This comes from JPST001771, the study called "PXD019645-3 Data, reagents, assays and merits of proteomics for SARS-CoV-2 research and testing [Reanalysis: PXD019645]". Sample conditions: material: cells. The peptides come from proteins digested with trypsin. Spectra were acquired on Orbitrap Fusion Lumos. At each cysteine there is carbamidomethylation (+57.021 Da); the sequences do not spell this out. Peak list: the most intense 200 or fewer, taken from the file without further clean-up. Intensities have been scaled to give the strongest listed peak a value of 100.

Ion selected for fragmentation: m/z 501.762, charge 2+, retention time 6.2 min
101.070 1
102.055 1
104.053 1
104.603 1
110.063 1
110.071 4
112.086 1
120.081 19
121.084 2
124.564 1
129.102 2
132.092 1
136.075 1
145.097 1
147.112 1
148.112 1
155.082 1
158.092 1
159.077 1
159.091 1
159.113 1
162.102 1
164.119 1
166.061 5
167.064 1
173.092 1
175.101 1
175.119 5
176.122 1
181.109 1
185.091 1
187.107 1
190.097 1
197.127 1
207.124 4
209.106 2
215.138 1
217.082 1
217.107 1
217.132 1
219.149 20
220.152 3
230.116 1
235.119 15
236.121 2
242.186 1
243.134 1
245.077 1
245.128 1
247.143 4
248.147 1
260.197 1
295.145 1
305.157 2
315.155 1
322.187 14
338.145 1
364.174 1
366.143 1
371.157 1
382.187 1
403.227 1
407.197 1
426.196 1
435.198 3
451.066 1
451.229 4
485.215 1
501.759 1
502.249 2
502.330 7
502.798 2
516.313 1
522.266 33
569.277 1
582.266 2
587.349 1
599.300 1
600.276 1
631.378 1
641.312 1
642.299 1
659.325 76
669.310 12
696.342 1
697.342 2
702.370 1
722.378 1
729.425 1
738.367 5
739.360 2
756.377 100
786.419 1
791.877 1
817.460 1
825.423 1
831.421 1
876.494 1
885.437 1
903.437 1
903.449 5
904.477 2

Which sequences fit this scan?
VFPHAEFR
Posterior probability: 99%

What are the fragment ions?
- y6, 756.377
- y5, 659.325
- y4, 522.266
- a2, 219.149
- F immonium, 120.081
- internal PH, 235.119
- y2, 322.187
- y6-18, 738.367
- y7, 903.449
- y1, 175.119
- H immonium, 110.071
- b2, 247.143
- internal PH-28, 207.124
- y3, 451.229
- internal PHAE, 435.198
- a2 isotope, 220.152
- internal PH isotope, 236.121
- y2-17, 305.157
- F immonium isotope, 121.084
- internal PHAEF, 582.266
- y7-18, 885.437
- y5-17, 642.299
- y5-18, 641.312
- y1-17, 158.092
- internal HAE, 338.145
- b2 isotope, 248.147
- internal FP, 245.128
- internal FP-28, 217.132
- parent^2, 501.759
- internal HAEF, 485.215
- internal FPH, 382.187
- E immonium, 102.055
- R-17 immonium, 112.086
- y1 isotope, 176.122

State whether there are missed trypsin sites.
No site was missed.